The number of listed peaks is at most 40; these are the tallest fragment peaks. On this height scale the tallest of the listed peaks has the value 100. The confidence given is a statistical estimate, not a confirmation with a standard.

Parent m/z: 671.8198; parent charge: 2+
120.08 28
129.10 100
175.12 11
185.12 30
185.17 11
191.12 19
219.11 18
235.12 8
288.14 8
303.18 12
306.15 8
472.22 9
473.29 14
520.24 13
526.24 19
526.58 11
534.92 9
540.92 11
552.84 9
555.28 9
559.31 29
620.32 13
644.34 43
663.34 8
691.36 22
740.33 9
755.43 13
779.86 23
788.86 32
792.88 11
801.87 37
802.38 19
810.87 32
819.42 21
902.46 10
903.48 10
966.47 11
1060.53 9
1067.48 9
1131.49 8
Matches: {"FASAM(ox)QAM(ox)GIQR": "99%"}
Modified residues: oxidation on M5 and oxidation on M8
Molecular formula: C55H91N17O18S2
Monoisotopic mass: 1341.6169 Da
Precursor error: +6.0 ppm
Explained intensity: 31%
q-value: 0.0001
Observed mass: 1341.625 Da
Order taken from the database: F1-A2, G9-I10
Ion assignments: 120.08 F immonium, 175.12 y1, 191.12 a2, 219.11 b2, 288.14 b3-H2O, 303.18 y2, 306.15 b3, 473.29 y4, 620.32 y5, 691.36 y6, 802.38 y7-NH3, 819.42 y7, 902.46 y8-CH4SO, 966.47 y8, 1060.53 y10-CH4SO

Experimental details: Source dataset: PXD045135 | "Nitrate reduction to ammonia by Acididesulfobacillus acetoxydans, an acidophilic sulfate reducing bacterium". Sample from Acididesulfobacillus acetoxydans. Proteolysis was carried out with trypsin. The peptide ions were fragmented by HCD; the mass spectrometer was Orbitrap Exploris 480.